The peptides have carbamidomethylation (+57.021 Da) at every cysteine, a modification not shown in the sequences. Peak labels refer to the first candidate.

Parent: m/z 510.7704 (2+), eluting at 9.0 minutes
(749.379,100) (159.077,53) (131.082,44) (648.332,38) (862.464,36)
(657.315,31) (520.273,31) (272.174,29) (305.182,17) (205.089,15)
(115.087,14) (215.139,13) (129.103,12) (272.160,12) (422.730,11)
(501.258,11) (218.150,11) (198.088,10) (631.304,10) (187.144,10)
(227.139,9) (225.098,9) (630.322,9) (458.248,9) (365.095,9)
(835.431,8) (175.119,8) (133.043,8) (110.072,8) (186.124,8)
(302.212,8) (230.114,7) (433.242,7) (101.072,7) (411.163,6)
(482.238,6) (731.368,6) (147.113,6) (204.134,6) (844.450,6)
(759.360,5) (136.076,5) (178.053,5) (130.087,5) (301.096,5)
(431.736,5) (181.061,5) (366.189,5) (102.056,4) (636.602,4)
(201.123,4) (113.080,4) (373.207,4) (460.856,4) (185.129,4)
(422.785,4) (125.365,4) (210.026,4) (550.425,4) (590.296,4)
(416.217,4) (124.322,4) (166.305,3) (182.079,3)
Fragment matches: 147.113 is y1 +K; 218.150 is y2 +A; 305.182 is y3 +S; 433.242 is y4 +Q; 520.273 is y5 +S; 648.332 is y6 +Q; 749.379 is y7 +T; 862.464 is y8 +L; 431.736 is y8++; 159.077 is b2 +SA; 272.160 is b3 +L; 373.207 is b4 +T; 129.103 is y1-H2O; 130.087 is y1-NH3; 201.123 is y2-NH3; 416.217 is y4-NH3; 630.322 is y6-H2O; 631.304 is y6-NH3; 731.368 is y7-H2O; 366.189 is y7-H2O++; 844.450 is y8-H2O; 422.730 is y8-H2O++; 458.248 is y9-H2O++; 131.082 is a2; 185.129 is internal AL; 187.144 is internal LT-CO; 215.139 is internal LT; 230.114 is internal TQ; 101.072 is Imm-Q
Rank 1: SALTQSQSAK (confidence 99%)
Formula: C41H73N13O17
Precursor error: +1.5 ppm
Protein: BRCA2-interacting transcriptional repressor EMSY (EMSY, Q7Z589)
Location: 941-950
Species: Homo sapiens

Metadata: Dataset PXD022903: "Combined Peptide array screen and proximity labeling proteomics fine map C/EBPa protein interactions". Source species: Homo sapiens. Recorded for this sample: strain: NB4; material: cells; extract: neutravidin pulldown of biotinylated proteins; method: BioID, label-free DDA, Q Exactive HF-X. Peptides were produced with trypsin as the protease. Peptides were fragmented with HCD.